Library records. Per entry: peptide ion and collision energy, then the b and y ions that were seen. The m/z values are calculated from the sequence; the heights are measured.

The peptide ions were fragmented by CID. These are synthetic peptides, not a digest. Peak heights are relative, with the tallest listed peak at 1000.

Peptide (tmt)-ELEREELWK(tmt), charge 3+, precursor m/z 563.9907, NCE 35
```text
188.642/20 y1^2+
281.681/30 y2^2+
338.223/20 y3^2+
359.213/190 b1
376.276/710 y1
379.224/290 b4^2+
402.744/10 y4^2+
443.745/230 b5^2+
472.297/160 b2
508.267/1000 b6^2+
545.316/740 y6^2+
601.339/470 b3
609.838/70 y7^2+
657.848/190 b8^2+
666.380/310 y8^2+
675.439/680 y3
804.482/170 y4
886.483/10 b5
933.524/160 y5
1015.526/30 b6
1128.610/40 b7
1314.689/30 b8
```

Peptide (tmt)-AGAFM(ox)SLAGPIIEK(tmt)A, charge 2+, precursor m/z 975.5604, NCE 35
```text
429.266/143 b3
447.313/286 y2
576.334/428 b4
689.440/143 y4
810.402/143 b6
825.460/286 y14^2+
899.576/1000 y6
923.486/286 b7
931.036/714 b14^2+
956.598/714 y7
994.523/286 b8
1027.635/714 y8
1051.544/143 b9
1140.719/286 y9
1227.751/286 y10
1374.786/143 y11
```

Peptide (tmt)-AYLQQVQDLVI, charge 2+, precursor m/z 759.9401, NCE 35
```text
587.340/500 y5
686.408/500 y6
932.540/1000 b6
1175.626/500 b8
```

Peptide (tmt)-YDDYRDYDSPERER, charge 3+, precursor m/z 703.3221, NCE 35
```text
230.635/22 y3^2+
304.162/11 y2
387.199/176 y6^2+
460.263/44 y3
471.730/22 b5^2+
508.260/165 b2
526.244/88 y8^2+
529.243/154 b6^2+
583.757/33 y9^2+
589.305/11 y4
610.775/33 b7^2+
623.287/1000 b3
661.808/22 y10^2+
668.288/604 b8^2+
743.339/604 y11^2+
773.390/385 y6
800.853/143 y12^2+
824.852/88 b11^2+
888.417/11 y7
902.902/33 b12^2+
942.452/22 b5
967.424/209 b13^2+
1051.480/55 y8
1057.479/55 b6
1166.507/11 y9
1335.569/66 b8
```

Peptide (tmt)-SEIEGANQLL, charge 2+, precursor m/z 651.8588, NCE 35
```text
245.186/125 y2
487.287/500 y4
559.329/500 b3
615.346/375 y6
688.371/500 b4
744.389/375 y7
745.393/250 b5
816.430/1000 b6
930.473/250 b7
1058.532/875 b8
```

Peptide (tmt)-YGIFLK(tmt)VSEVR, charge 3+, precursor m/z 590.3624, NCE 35
```text
175.119/30 y1
274.187/434 y2
393.234/40 b1
450.255/40 b2
473.798/20 y6^2+
490.262/51 y4
530.340/20 y7^2+
563.339/81 b3
590.878/20 b6^2+
603.874/30 y8^2+
640.413/182 b7^2+
660.416/10 y9^2+
683.929/212 b8^2+
688.927/71 y10^2+
710.407/61 b4
748.450/1000 b9^2+
797.984/151 b10^2+
823.492/40 b5
946.588/10 y6
```

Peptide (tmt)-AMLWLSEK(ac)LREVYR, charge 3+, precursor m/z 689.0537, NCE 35
```text
301.207/130 b1
338.182/80 y2
361.701/30 y5^2+
418.243/30 y6^2+
432.248/290 b2
437.251/250 y3
503.296/520 y7^2+
545.332/550 b3
566.293/250 y4
567.817/190 y8^2+
611.333/170 y9^2+
615.841/140 b8^2+
667.875/860 y10^2+
672.383/190 b9^2+
722.394/30 y5
731.411/730 b4
750.434/330 b10^2+
760.915/230 y11^2+
814.955/1000 b11^2+
817.457/460 y12^2+
835.478/60 y6
844.495/470 b5
864.489/840 b12^2+
882.977/520 y13^2+
931.527/260 b6
946.021/710 b13^2+
1005.584/50 y7
1060.570/150 b7
1134.627/40 y8
1221.659/50 y9
1230.675/40 b8
1343.760/30 b9
```

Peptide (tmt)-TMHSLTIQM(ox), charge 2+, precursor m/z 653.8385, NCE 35
```text
294.112/30 y2
343.678/50 b4^2+
407.196/10 y3
450.744/20 b6^2+
507.286/10 b7^2+
508.244/20 y4
571.315/220 b8^2+
599.317/40 b3
621.328/1000 y5
686.349/10 b4
799.433/40 b5
900.481/40 b6
1013.565/80 b7
1141.624/10 b8
```